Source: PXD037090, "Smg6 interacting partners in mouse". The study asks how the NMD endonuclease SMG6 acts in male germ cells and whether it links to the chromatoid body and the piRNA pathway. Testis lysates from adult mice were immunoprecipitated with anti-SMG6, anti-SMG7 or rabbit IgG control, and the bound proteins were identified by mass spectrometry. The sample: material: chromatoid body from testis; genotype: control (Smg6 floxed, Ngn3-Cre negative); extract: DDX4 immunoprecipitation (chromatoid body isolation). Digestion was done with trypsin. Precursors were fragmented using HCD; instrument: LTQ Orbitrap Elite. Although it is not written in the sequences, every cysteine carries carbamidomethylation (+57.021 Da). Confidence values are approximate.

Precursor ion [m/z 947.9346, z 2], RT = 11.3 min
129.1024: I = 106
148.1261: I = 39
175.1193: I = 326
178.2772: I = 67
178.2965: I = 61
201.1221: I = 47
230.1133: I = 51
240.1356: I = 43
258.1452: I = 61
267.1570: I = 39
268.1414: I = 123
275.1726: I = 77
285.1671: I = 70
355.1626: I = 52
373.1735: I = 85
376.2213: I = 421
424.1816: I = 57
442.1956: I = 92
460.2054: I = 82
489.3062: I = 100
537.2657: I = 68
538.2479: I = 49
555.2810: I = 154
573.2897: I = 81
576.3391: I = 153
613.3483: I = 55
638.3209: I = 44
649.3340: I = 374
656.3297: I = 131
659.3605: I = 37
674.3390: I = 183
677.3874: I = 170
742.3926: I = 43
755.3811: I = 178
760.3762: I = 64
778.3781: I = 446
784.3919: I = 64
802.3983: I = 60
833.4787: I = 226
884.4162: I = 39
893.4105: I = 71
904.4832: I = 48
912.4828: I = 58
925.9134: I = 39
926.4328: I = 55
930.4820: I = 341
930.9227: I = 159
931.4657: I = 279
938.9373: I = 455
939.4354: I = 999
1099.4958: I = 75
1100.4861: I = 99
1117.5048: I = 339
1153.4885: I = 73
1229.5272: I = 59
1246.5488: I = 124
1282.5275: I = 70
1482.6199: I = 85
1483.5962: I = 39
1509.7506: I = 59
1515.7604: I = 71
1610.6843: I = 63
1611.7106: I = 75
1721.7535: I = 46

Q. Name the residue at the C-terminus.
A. R, arginine.

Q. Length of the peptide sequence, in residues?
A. It has 15 residues.

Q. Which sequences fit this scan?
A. QRKAEEMEDEPFTER - confident

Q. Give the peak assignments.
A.
175.1193,y1
649.3340,y5
778.3781,y6
893.4105,y7
1153.4885,y9
1282.5275,y10
1482.6199,y12
1610.6843,y13
285.1671,b2
613.3483,b5
742.3926,b6
1117.5048,b9
1246.5488,b10
760.3762,y6-H2O
267.1570,b2-H2O
268.1414,b2-NH3
1099.4958,b9-H2O
1100.4861,b9-NH3
1229.5272,b10-NH3
938.9373,precursor-H2O 2+
939.4354,precursor-NH3 2+

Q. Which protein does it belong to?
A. Thyroid hormone receptor-associated protein 3 (Thrap3, Q569Z6), residues 479 to 493.